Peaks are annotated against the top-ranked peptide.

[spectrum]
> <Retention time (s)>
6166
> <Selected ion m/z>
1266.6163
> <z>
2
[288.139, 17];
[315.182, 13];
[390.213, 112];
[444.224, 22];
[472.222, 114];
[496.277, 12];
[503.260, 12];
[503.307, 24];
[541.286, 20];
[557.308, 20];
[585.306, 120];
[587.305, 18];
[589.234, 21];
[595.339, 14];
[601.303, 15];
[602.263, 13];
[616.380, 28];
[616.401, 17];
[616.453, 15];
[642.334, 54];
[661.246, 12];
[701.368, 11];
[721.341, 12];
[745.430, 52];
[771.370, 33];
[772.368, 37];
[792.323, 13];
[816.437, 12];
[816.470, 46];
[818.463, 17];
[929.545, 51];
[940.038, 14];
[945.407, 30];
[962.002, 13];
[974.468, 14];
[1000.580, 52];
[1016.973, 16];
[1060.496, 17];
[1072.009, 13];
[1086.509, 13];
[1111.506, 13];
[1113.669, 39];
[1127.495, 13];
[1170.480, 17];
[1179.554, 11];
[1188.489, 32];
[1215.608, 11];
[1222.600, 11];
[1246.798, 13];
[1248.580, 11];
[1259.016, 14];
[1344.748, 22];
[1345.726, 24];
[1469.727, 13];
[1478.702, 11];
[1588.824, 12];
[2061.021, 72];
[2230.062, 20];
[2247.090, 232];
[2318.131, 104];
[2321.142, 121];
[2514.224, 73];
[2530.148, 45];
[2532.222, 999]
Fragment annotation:
288.139	int(C[+71.0371]L)
315.182	y2-H2O
390.213	y3
444.224	a4
472.222	b4
503.307	y4
557.308	a5
585.306	b5
616.380	y5
642.334	b6
745.430	y6
771.370	b7
816.470	y7
929.545	y8
945.407	b8
974.468	y17 2+
1000.580	y9
1113.669	y10
1170.480	b10-H2O
1188.489	b10
1344.748	y12
2061.021	y18
2230.062	y19-NH3
2247.090	y19
2318.131	y20
2532.222	precursor
Proposed sequence: DVAWLGEC[+71.0371]DQGC[+71.0371]LALAELLGWK (prob. 0.99)
Modifications: propionamide on C8 and propionamide on C12 | Mass error: -0.3 ppm | Bond coverage: 16 of 21 | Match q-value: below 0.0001 | Organism: Homo sapiens | Neutral mass: 2531.218 Da | Residues whose order the peaks leave open: D1-V2, D9-Q10, G11-C12, G20-K22

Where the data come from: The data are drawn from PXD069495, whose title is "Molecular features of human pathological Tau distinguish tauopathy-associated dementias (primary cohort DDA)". Source organism: Homo sapiens. The sample: material: cerebral cortex; clinical group: chronic traumatic encephalopathy; extract: sarkosyl-insoluble fraction. The digesting enzyme was trypsin. Tandem mass spectra were obtained on timsTOF Pro.